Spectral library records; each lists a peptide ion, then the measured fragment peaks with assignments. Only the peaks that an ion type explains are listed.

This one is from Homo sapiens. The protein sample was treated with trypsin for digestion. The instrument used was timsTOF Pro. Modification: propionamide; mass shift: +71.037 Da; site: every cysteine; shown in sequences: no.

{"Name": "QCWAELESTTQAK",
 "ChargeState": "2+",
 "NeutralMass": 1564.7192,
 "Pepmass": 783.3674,
 "ms2": [[275.118, 11, "a2"], [303.112, 22, "b2"], [472.165, 37, "b3-17"], [489.192, 17, "b3"], [543.206, 76, "b4-17"], [635.336, 75, "y6"], [672.241, 13, "b5-17"], [746.369, 11, "y7-18"], [764.379, 46, "y7"], [774.364, 92, "prec-18^2+"], [774.863, 100, "prec-18^2+ isotope"], [877.460, 61, "y8"], [1006.505, 94, "y9"], [1077.542, 75, "y10"], [1263.623, 13, "y11"], [1264.626, 17, "y11 isotope"]]}
Match confidence: 0.99

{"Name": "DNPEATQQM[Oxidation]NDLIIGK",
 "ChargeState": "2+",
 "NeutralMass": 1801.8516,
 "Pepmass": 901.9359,
 "ms2": [[298.140, 21, "int. PEA"], [317.218, 70, "y3"], [430.306, 29, "y4"], [438.163, 15, "b4-18"], [439.149, 17, "b4-17"], [456.170, 12, "b4"], [509.203, 15, "b5-18"], [510.190, 17, "b5-17"], [527.212, 68, "b5"], [628.260, 24, "b6"], [638.827, 12, "y11^2+"], [658.421, 13, "y6"], [674.360, 16, "y12^2+"], [738.307, 18, "b7-18"], [787.399, 100, "y14^2+"], [844.425, 13, "y15^2+"], [884.372, 14, "b8"], [919.494, 16, "y8"], [1047.543, 31, "y9"], [1175.610, 15, "y10"], [1276.649, 19, "y11"], [1347.677, 12, "y12"]]}
Match confidence: 0.99